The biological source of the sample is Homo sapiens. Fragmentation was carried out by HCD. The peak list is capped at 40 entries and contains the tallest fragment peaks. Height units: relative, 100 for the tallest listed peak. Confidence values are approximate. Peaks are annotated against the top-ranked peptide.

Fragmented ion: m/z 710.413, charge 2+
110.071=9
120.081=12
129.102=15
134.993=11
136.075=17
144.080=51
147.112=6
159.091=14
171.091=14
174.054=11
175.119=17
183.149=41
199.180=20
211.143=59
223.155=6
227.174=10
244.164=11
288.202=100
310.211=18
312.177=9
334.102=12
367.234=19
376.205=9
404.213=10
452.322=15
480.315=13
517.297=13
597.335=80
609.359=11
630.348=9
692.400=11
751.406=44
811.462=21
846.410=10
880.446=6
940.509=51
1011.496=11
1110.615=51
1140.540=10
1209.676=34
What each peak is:
175.119  y1 +R
288.202  y2 +L
597.335  y5 +PPD
811.462  y7 +TL
940.509  y8 +E
1110.615  y10 +GI
1209.676  y11 +V
211.143  b2 +PL
310.211  b3 +V
367.234  b4 +G
480.315  b5 +I
609.359  b6 +E
692.400  b7-H2O
183.149  a2
452.322  a5
Peptide: PLVGIETLPPDLR (confidence 99%)
Modifications: none | Elemental formula: C65H110N16O19 | Share of listed intensity explained: 61% | Residues whose order the peaks leave open: P1-L2, T7-L8, P9-D11